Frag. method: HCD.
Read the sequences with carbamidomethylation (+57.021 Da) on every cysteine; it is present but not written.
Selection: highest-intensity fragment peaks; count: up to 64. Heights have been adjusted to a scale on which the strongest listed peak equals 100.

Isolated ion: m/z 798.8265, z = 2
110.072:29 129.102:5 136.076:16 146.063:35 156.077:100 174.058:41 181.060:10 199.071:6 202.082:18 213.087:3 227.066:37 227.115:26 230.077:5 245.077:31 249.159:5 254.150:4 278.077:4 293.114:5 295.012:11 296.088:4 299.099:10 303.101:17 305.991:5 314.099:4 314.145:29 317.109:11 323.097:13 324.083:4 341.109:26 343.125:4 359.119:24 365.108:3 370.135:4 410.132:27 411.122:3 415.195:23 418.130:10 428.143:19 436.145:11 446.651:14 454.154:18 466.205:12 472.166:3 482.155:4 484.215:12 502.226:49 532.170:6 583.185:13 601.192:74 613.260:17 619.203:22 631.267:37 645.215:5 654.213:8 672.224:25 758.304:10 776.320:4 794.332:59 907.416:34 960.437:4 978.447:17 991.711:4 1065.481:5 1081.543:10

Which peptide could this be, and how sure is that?
[Acetyl]-MEDNSALYESTSAH
Chance of being right: 99%
Other possibilities: none in contention

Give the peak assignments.
110.07 = imm(H), 136.08 = imm(Y), 146.06 = a1, 156.08 = y1, 174.06 = b1, 202.08 = int NS, 227.07 = int ED-H2O, 227.12 = y2, 230.08 = int DN, 245.08 = int ED, 293.11 = int YE, 299.10 = int DNS-H2O, 303.10 = b2, 314.15 = y3, 317.11 = int DNS, 341.11 = int EDN-H2O, 359.12 = int EDN, 415.20 = y4, 418.13 = b3, 484.22 = y5-H2O, 502.23 = y5, 532.17 = b4, 601.19 = b5-H2O, 613.26 = y6-H2O, 619.20 = b5, 631.27 = y6, 672.22 = b6-H2O, 776.32 = y7-H2O, 794.33 = y7, 907.42 = y8, 960.44 = y9-H2O, 978.45 = y9, 1065.48 = y10